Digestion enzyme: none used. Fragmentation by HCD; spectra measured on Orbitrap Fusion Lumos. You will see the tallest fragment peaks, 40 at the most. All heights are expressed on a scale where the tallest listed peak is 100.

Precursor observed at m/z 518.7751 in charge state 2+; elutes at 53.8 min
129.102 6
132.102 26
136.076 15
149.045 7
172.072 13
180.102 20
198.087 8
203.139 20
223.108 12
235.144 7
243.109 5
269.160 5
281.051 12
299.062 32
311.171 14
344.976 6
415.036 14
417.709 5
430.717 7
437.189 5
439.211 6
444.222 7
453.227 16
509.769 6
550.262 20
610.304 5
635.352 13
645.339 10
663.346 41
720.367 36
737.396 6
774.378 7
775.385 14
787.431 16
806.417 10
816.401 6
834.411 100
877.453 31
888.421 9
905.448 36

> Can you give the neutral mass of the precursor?
First m/z − 1.00728, then × 2: 1035.536 Da.

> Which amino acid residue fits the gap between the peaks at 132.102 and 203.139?
A residue mass of 71.037, that of alanine (A), matches the observed gap of 71.037.

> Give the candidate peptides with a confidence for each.
ERTYLGNAL (confidence 99%)

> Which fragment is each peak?
- 132.102: y1 +L
- 203.139: y2 +A
- 550.262: b4
- 663.346: b5 +L
- 720.367: b6 +G
- 834.411: b7 +N
- 417.709: b7^2
- 905.448: b8 +A
- 453.227: b8^2
- 645.339: b5-H2O
- 816.401: b7-H2O
- 888.421: b8-NH3
- 444.222: b8-H2O^2
- 635.352: a5
- 806.417: a7
- 877.453: a8
- 509.769: p-H2O^2
- 172.072: internal GN
- 243.109: internal GNA
- 136.076: imm Y